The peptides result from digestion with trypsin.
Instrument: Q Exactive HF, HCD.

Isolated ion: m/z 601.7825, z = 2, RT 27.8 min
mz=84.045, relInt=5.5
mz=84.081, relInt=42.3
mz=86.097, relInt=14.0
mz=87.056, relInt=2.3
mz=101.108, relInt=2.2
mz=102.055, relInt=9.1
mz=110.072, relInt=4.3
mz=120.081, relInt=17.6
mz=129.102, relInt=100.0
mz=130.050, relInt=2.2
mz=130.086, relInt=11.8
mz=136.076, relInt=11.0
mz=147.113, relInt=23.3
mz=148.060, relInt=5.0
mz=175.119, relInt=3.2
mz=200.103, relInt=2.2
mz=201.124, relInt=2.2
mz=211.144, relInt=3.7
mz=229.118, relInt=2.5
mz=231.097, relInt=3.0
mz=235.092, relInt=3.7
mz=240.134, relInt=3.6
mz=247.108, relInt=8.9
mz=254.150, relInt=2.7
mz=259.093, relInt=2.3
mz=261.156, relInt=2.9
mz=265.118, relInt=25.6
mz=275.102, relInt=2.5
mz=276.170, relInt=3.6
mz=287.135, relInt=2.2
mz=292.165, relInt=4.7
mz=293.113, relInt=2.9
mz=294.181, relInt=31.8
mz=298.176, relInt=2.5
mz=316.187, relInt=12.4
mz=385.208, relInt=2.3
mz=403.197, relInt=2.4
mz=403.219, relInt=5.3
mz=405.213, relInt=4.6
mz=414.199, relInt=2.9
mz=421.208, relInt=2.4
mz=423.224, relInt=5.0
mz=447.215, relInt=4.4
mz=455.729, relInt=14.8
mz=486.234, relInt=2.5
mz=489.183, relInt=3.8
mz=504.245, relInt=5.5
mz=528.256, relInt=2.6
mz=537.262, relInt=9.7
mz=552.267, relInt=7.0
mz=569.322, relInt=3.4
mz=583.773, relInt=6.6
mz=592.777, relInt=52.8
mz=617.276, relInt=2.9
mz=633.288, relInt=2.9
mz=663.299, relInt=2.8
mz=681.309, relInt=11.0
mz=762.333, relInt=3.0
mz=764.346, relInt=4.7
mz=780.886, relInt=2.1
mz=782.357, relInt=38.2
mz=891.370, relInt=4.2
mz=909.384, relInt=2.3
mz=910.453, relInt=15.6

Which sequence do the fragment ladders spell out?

The precursor at m/z 601.7825 with charge 2+ has a neutral mass of 1201.550 Da.

In the y series, reading runs from the C-terminus and begins at water plus a proton (19.018):
y1 147.113: +128.095 = K
y2 294.181: +147.068 = F
y3 423.224: +129.043 = E
y4 552.267: +129.043 = E
y5 681.309: +129.042 = E
y6 782.357: +101.048 = T
y7 910.453: +128.096 = K
Delta (MH+ - last y): 292.10 = a gap consistent with E + Y

b ions, from the N-terminus, starting at a proton (1.007):
b2 293.113: +292.106 = a gap consistent with E + Y
b3 421.208: +128.095 = K
b ion 909.384: +488.176 = unidentified residues
From the last b ion to the whole peptide (MH+, less water): 275.16 = a gap consistent with F + K

Combined: [gap 292.106]KTEEEFK. These steps give only the mass of each gap.

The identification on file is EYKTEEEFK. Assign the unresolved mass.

292.106 = EY (calculated 292.106)
Whole peptide: calculated 1201.550 Da, measured 1201.550.

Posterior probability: 0.99
Annotated peaks: imm. E-H2O = 84.05, imm. K-NH3 = 84.08, imm. K = 101.11, a1 = 102.06, imm. F = 120.08, y1-H2O = 129.10, y1-NH3 = 130.09, imm. Y = 136.08, y1 = 147.11, int(TE) = 231.10, int(EE) = 259.09, a2 = 265.12, b2-H2O = 275.10, y2-H2O = 276.17, int(YK) = 292.17, b2 = 293.11, y2 = 294.18, b3-H2O = 403.20, y3-H2O = 405.21, b3 = 421.21, y3 = 423.22, y7-NH3 2+ = 447.22, y7 2+ = 455.73, int(TEEE) = 489.18, b4-H2O = 504.25, y8-H2O 2+ = 528.26, y8 2+ = 537.26, y4 = 552.27, p-H2O 2+ = 592.78, b5-H2O = 633.29, y5-H2O = 663.30, y5 = 681.31, b6-H2O = 762.33, y6-H2O = 764.35, y6 = 782.36, b7-H2O = 891.37, b7 = 909.38, y7 = 910.45